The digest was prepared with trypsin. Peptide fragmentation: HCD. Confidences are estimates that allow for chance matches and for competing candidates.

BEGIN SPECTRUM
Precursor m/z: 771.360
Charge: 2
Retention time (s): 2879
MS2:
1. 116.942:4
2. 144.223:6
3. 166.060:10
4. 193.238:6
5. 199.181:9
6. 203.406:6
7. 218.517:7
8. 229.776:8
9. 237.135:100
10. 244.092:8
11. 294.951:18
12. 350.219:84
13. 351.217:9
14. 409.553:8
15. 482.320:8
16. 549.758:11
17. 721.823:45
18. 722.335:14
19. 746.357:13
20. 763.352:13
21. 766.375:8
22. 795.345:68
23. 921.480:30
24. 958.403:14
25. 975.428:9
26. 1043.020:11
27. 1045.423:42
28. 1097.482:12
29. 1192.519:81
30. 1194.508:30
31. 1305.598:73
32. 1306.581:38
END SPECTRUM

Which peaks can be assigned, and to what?
ion	m/z
b2	237.135
b3	350.219
y11²⁺	721.823
y6	795.345
y7	958.403
y8	1045.423
y9	1192.519
y10	1305.598

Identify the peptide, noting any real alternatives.
#1 VHLFSYPC[Carbamidomethyl]SQ[Deamidated]FR - 0.90

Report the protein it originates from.
Echinoderm microtubule-associated protein-like 1 (EML1, O00423), residues 763 to 774.

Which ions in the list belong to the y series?
y6, y7, y8, y9, y10 and y11.